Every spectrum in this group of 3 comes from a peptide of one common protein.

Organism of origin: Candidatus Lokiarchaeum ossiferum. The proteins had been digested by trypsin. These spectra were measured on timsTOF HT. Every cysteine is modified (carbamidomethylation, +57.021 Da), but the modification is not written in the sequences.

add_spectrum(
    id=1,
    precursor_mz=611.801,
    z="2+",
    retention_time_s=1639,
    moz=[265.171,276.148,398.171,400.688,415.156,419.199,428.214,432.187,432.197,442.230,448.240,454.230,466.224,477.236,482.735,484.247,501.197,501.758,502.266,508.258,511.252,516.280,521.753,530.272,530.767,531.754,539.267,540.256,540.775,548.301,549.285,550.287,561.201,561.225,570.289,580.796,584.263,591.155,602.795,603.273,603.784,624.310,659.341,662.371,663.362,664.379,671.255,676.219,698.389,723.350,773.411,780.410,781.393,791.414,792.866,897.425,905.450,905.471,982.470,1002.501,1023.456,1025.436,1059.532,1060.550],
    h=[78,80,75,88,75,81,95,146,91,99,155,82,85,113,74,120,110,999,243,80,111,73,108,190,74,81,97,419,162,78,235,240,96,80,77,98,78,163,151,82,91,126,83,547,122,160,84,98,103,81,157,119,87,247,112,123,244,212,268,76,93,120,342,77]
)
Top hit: YGPNELTATEK - very high
Explained peaks:
ion	m/z
b4-NH3	415.16
b4	432.19
y4	448.24
int(PNEL)	454.23
y9++	501.76
y10-NH3++	521.75
y10++	530.27
y5	549.29
b5	561.23
p-H2O++	602.80
y6	662.37
y7-H2O	773.41
y7	791.41
y8	905.45
y9	1002.50
y10	1059.53

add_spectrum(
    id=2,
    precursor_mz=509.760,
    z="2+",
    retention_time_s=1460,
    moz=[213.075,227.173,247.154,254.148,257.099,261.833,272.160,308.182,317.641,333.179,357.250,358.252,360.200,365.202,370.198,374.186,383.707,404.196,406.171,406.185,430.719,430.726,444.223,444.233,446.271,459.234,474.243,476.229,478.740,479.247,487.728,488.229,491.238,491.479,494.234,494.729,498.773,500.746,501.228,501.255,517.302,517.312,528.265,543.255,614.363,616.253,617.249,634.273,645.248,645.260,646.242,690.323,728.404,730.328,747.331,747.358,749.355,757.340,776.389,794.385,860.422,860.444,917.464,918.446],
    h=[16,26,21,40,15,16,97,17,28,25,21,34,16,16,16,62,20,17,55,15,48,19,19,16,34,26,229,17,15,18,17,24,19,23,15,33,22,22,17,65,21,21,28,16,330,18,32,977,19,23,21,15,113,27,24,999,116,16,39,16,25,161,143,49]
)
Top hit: TGLLCNNAR - very high
Explained peaks:
ion	m/z
b3-H2O	254.15
b3	272.16
y5++	317.64
y3	360.20
y6++	374.19
y7++	430.73
y8++	459.23
y4	474.24
y5-NH3	617.25
y5	634.27
y6-NH3	730.33
y6	747.36
y7	860.44
y8	917.46

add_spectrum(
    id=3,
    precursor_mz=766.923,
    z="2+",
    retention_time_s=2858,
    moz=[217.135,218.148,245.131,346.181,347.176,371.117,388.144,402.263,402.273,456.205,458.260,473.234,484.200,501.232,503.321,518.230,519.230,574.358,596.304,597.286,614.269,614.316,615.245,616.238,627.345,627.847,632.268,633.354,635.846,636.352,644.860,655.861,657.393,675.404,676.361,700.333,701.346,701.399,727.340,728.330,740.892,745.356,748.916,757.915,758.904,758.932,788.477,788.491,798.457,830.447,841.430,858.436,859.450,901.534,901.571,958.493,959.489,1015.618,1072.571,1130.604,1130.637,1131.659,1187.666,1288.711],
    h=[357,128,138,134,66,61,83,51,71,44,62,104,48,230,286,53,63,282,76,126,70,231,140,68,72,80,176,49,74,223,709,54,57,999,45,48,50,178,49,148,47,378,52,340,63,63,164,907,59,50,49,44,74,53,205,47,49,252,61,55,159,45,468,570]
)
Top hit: MITGDNLITATAIAK - very high
Explained peaks:
ion	m/z
a2	217.14
y2	218.15
b2	245.13
b3	346.18
int(TGDN)	388.14
y4	402.27
y5	503.32
b5	518.23
y6	574.36
b6-H2O	614.27
b6-NH3	615.25
b6	632.27
y13-H2O++	635.85
y13-NH3++	636.35
y13++	644.86
y7-H2O	657.39
y7	675.40
y14++	701.40
b7-H2O	727.34
b7-NH3	728.33
b7	745.36
p-H2O++	757.92
y8	788.49
a8	830.45
b8	858.44
y9	901.57
b9	959.49
y10	1015.62
y11	1130.64
y12	1187.67
y13	1288.71

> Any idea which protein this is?
Potassium-transporting ATPase ATP-binding subunit (NEF87_001576, A0ABY6HPD0).

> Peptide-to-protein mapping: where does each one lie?
YGPNELTATEK (46-56), TGLLCNNAR (416-424), MITGDNLITATAIAK (588-602).

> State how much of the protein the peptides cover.
The sequence coverage is 35 of 961 residues, equal to 4%.